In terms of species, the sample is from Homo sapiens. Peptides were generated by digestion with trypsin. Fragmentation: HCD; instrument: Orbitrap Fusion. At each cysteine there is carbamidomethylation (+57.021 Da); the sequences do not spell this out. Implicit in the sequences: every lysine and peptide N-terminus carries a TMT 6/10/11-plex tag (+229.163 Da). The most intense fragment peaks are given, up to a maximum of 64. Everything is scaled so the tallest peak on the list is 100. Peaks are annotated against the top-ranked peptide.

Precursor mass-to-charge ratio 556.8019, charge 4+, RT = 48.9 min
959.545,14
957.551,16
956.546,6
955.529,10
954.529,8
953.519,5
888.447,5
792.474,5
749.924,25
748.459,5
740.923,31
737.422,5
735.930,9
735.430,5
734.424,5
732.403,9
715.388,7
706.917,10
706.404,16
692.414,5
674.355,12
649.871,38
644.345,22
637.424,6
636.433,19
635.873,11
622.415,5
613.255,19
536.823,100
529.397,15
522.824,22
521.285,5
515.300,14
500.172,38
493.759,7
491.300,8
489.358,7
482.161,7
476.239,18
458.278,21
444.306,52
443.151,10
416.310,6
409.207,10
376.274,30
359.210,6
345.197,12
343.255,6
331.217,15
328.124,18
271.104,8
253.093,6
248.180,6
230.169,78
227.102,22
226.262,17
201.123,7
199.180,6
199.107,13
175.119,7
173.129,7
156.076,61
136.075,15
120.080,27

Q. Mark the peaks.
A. y_1 +H at 156.076, y_2 +D at 271.104, y_3 +G at 328.124, y_4 +D at 443.151, y_5 +G at 500.172, y_6 +L at 613.255, b_1 +D at 345.197, b_3 +VA at 515.300, b_4 +E at 644.345, b_5 +A at 715.388, b_6++ +K at 536.823, b_8++ +PE at 649.871, b_9++ +L at 706.404, b_10++ +S at 749.924, y_2-H2O at 253.093, y_5-H2O at 482.161, b_10-H2O++ at 740.923, LS-CO internal at 173.129, PE-CO internal at 199.107, LS internal at 201.123, PE internal at 227.102, cleaved tag at 230.169

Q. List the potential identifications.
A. DVAEAKPELSLLGDGDH
Match confidence: near certain

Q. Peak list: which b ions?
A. b1, b3, b4, b5, b6, b8, b9 and b10.

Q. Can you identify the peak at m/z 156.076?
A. The peak at m/z 156.076 is the ion y_1, which here means the last residue (H), charge 1+.